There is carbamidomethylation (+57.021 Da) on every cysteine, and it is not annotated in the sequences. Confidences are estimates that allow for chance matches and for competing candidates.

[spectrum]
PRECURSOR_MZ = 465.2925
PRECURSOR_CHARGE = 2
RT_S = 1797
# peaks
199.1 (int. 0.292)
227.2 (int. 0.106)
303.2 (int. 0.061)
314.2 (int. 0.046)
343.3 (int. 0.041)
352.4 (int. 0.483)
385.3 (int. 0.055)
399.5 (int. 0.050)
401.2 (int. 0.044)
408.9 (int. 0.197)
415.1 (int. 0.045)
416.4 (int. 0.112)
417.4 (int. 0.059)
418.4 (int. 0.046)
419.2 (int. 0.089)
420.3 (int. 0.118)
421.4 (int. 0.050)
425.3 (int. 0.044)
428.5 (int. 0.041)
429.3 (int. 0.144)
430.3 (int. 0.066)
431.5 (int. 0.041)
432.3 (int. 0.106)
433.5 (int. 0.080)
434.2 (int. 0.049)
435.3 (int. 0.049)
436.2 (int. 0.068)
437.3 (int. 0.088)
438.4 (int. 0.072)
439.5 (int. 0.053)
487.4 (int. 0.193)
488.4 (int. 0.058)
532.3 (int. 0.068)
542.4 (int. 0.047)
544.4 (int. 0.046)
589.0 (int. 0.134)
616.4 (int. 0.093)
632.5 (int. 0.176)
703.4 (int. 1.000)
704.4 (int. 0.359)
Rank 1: LISEAIKR (very strong)
Theoretical neutral mass: 928.5706 Da
Bonds covered: 6 of 7
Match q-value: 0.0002
Order not shown by the fragments: K7-R8
Peak labels: 199.1 a2, 227.2 b2, 303.2 y2, 314.2 b3, 352.4 y6²⁺, 408.9 y7²⁺, 416.4 y3, 425.3 b4-H2O, 487.4 y4, 488.4 y4 isotope, 616.4 y5, 703.4 y6, 704.4 y6 isotope

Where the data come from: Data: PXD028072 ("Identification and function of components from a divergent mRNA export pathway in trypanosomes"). The sample was taken from Trypanosoma cruzi Dm28c. The sample: strain: Dm28c; genotype: wild type. Digest: trypsin. Instrument for these spectra: LTQ Orbitrap XL ETD. Fragment masses are of low resolution, good to about 0.5 m/z.